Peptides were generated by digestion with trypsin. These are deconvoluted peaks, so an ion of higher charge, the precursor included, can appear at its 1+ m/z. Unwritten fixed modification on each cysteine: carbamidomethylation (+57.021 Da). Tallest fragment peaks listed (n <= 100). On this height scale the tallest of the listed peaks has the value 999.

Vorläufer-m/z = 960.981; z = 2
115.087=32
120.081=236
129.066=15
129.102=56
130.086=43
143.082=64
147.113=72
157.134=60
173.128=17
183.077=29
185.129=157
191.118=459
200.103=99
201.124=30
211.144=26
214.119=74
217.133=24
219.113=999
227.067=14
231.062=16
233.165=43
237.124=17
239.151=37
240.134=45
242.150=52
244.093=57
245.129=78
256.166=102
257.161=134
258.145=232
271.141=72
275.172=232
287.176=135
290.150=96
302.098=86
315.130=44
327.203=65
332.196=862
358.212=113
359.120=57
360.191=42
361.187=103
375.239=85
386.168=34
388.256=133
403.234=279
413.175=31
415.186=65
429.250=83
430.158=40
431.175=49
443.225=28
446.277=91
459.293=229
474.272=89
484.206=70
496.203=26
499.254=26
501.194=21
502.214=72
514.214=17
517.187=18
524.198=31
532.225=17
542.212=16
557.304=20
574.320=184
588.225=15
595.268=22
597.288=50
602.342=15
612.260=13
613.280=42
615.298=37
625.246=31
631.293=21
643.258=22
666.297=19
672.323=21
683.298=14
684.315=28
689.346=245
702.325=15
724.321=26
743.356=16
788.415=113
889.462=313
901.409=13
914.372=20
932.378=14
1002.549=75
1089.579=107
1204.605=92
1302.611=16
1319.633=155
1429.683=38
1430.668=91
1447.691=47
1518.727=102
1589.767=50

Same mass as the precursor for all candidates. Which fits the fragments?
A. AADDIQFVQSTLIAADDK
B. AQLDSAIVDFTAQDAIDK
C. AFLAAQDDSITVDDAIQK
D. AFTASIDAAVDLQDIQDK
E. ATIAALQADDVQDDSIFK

Selected: C, AFLAAQDDSITVDDAIQK.

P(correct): 99%
Explained peaks:
mz,ion
219.113,b2
332.196,b3
191.118,a2
889.462,y8
403.234,b4
689.346,y6
120.081,imm F
258.145,y2-NH3
275.172,y2
459.293,y4
574.320,y5
185.129,int LA
1319.633,y12
257.161,y2-H2O
388.256,y3
788.415,y7
1089.579,y10
1518.727,y14
256.166,int LAA
200.103,int AQ
1204.605,y11
1430.668,y13-NH3
446.277,a5
474.272,b5
302.098,int DDA
375.239,a4
1002.549,y9
271.141,int AAQ
147.113,y1
415.186,int DDAI
143.082,int AA
157.134,int LA-CO
359.120,int QDD
244.093,int QD
129.102,y1-H2O
242.150,int IQ
1589.767,y15
431.175,int DDSI
1447.691,y13
315.130,int AQD
130.086,y1-NH3
430.158,int AQDD
1429.683,y13-H2O
386.168,int AAQD
115.087,int AA-CO
201.124,int SI
672.323,y6-NH3
173.128,int SI-CO
1302.611,y12-NH3
231.062,int DD
901.409,b9-H2O